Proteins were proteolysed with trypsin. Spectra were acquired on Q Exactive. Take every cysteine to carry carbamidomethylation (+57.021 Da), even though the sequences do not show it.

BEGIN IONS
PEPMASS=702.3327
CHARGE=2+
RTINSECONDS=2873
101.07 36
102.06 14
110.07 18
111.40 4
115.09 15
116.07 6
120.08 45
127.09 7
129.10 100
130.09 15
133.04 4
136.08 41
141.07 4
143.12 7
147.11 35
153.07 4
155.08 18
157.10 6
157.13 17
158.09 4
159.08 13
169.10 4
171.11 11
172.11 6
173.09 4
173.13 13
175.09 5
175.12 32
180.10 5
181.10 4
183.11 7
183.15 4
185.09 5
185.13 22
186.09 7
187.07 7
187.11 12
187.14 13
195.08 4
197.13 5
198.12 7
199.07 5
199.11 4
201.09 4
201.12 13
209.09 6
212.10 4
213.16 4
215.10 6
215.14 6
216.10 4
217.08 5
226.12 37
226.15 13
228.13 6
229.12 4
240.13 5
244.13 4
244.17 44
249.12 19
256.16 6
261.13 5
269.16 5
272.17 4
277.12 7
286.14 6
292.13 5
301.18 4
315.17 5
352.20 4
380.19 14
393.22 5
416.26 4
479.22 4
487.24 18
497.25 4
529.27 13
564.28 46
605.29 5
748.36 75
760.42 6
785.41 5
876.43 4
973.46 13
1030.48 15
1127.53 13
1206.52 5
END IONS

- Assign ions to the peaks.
  y1 at 175.12; y3 at 393.22; y6 at 748.36; y7 at 876.43; y8 at 973.46; y8^2 at 487.24; y9 at 1030.48; y10 at 1127.53; y10^2 at 564.28; b2 at 277.12; y1-NH3 at 158.09; a2 at 249.12; int(PGPQ) at 380.19; Imm-Q at 101.07; Imm-E at 102.06; Imm-F at 120.08

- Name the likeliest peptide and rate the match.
  FEPGPQPEEAFR [99%]

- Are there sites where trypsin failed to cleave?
  The peptide contains none.

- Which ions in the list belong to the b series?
  b2.

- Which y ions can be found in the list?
  y1, y3, y6, y7, y8, y9 and y10.